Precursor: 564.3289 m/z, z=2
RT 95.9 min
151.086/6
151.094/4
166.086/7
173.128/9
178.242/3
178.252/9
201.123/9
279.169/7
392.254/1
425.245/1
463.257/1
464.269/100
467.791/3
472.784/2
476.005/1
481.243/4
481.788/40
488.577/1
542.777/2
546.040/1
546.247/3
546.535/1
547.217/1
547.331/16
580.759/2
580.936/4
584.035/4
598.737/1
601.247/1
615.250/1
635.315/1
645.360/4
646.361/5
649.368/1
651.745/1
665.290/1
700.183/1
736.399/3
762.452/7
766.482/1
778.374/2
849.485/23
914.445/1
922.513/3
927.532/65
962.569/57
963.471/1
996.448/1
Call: SLPKFYLLF
Probability: 98%
Mods: none
Chemical formula: C59H86N10O12
Calculated mass: 1126.6427 Da
Error: +0.5 ppm
Share of listed intensity explained: 78%
Bond coverage: 4 of 8
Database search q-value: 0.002
Protein's organism: Homo sapiens
Neutral mass: 1126.643 Da
Order taken from the database: S1-L2, P3-Y6
Assignments:
y7++: 464.269
y7: 927.532
b8: 962.569
b8++: 481.788
b7: 849.485
a2: 173.128
b2: 201.123
int. PKFYLL: 762.452
y1: 166.086
y2: 279.169
b6: 736.399
b8-H2O++: 472.784
y3: 392.254
b7++: 425.245
int. PKFYL: 649.368
Probably mixed in: VYTDWIM[Oxidation]AL, charge 2, m/z 564.28; its peaks: y4 463.257, b5 665.290, b6 778.374, b8 996.448

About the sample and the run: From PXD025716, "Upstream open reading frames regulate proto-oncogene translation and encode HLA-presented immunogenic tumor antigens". Source species: Homo sapiens. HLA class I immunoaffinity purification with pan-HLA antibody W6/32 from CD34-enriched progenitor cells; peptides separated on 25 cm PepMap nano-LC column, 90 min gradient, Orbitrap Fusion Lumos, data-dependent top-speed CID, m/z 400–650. Sample details: material: CD34-enriched hematopoietic progenitor cells from mobilized blood; clinical group: benign (no hematological malignancy); extract: HLA class I peptides (W6/32 immunoaffinity); method: nano-LC-MS/MS, Orbitrap Fusion Lumos, CID, positive. Enzyme field: none; sample not digested. Fragmentation | CID.